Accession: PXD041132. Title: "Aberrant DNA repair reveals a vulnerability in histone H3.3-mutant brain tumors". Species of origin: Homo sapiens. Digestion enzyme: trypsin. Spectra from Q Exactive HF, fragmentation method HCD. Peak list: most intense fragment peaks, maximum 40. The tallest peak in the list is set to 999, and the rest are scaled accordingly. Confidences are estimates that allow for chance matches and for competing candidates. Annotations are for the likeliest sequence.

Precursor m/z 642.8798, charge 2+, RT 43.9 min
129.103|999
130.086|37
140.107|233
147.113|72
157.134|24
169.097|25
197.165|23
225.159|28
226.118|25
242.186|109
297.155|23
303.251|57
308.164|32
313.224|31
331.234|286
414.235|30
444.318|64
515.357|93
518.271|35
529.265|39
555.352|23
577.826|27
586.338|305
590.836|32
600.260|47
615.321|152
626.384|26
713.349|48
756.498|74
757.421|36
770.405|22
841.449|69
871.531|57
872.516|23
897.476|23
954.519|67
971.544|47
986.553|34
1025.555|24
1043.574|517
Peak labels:
147.11: y1
331.23: y2
444.32: y3
515.36: y4
756.50: y6
871.53: y7
986.55: y8
1043.57: y9
586.34: y10++
242.19: b2
414.24: b4
529.27: b5
770.41: b7
841.45: b8
954.52: b9
129.10: y1-H2O
130.09: y1-NH3
313.22: y2-H2O
626.38: y5-NH3
1025.56: y9-H2O
577.83: y10-NH3++
225.16: b2-NH3
Possible peptides:
* LKGDDLQAIK[+56.0262]K (90%)
Modifications: propionylation on K10 | Formula: C57H101N15O18 | Precursor error: +0.1 ppm | Backbone bonds with an ion: 9 of 10 | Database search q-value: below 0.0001 | Protein: Heterogeneous nuclear ribonucleoproteins C1/C2 (HNRNPC, P07910) | Species: Homo sapiens